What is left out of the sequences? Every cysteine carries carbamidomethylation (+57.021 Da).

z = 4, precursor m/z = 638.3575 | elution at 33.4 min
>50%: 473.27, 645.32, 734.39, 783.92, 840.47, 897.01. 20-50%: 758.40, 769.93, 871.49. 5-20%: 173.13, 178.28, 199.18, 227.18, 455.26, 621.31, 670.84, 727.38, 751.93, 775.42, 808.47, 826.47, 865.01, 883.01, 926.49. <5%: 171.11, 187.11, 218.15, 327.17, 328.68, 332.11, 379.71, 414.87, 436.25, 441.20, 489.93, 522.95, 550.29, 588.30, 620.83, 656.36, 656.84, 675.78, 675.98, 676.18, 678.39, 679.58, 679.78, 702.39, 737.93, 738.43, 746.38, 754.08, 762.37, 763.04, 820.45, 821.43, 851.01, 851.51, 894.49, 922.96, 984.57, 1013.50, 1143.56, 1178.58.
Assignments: 171.11 internal LG, 199.18 a_2+, 218.15 y_2+, 227.18 b_2+, 327.17 internal PGTA, 379.71 y_8++, 436.25 y_9++, 455.26 y_5-H2O+, 473.27 y_5+, 489.93 b_13+++, 522.95 b_14+++, 588.30 y_6+, 620.83 b_11++, 645.32 y_7+, 734.39 b_13++, 758.40 y_8+, 775.42 y_22+++, 783.92 b_14++, 840.47 b_15++, 871.49 y_9+, 894.49 b_8-H2O+, 897.01 b_16++, 984.57 y_10+
Peptide: ILPDGM(ox)RLRGDINVLLLGDPGTAK (0.90)
Modified residues: oxidation on M6; Formula: C111H192N32O34S; Error: +0.4 ppm; Share of listed intensity explained: 76%; Backbone bonds with an ion: 10 of 23; Protein: Minichromosome maintenance protein 5 (MCM5, P29496); Neutral mass: 2549.401 Da

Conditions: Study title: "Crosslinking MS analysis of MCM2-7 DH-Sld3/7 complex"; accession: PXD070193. The biological source of the sample is Saccharomyces cerevisiae. Sample conditions: run type: fraction series; material: purified MCM2-7 double hexamer-Sld3/Sld7 protein complex; treatment: BS3 crosslinking; dose: 5 mM BS3; extract: tryptic peptides, size exclusion enriched crosslinked peptides; fraction: SEC fraction 6. Digested with trypsin. The mass spectrometer was Orbitrap Fusion Lumos.